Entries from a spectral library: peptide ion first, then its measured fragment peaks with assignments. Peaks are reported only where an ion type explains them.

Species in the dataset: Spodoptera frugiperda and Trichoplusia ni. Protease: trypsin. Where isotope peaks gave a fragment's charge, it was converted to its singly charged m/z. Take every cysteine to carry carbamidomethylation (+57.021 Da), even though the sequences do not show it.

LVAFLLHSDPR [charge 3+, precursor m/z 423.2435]
- 272.172:100 "y2+"
- 185.165:26 "a2+"
- 175.119:20 "y1+"
- 340.126:18 "internal-HSD"
- 332.197:10 "internal-AFL"
- 219.113:8 "internal-AF"
- 120.081:7 "imm. F"
- 611.291:6 "y5+"
- 453.210:5 "internal-LHSD"
- 191.118:5 "internal-AF-CO"
- 213.160:5 "b2+"
- 724.373:5 "y6+"
- 255.145:2 "y2-NH3+"
- 158.092:2 "y1-NH3+"
- 837.457:2 "y7+"
- 251.150:2 "internal-LH"
Match confidence: very strong, 99%

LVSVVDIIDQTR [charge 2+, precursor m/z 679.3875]
- 1145.618:100 "y10+"
- 959.518:72 "y8+"
- 860.449:63 "y7+"
- 185.165:34 "a2+"
- 745.422:28 "y6+"
- 632.338:23 "y5+"
- 213.160:20 "b2+"
- 282.182:18 "b3-H2O+"
- 1058.587:17 "y9+"
- 404.226:15 "y3+"
- 300.192:13 "b3+"
- 519.254:12 "y4+"
- 381.250:11 "b4-H2O+"
- 187.108:9 "internal-VS"
- 159.113:8 "internal-VS-CO"
- 286.177:4 "internal-VSV"
- 399.261:4 "b4+"
- 1244.687:4 "y11+"
- 401.204:4 "internal-SVVD"
- 371.266:3 "a4+"
- 1127.605:3 "y10-H2O+"
- 268.166:3 "internal-VSV-H2O"
- 175.119:3 "y1+"
- 843.422:2 "y7-NH3+"
- 276.167:2 "y2+"
- 613.354:2 "b6+"
- 328.187:2 "internal-VDI"
- 502.227:1 "y4-NH3+"
- 387.199:1 "y3-NH3+"
- 385.246:1 "internal-VSVV"
- 314.172:1 "internal-VVD"
Match confidence: very strong, 99%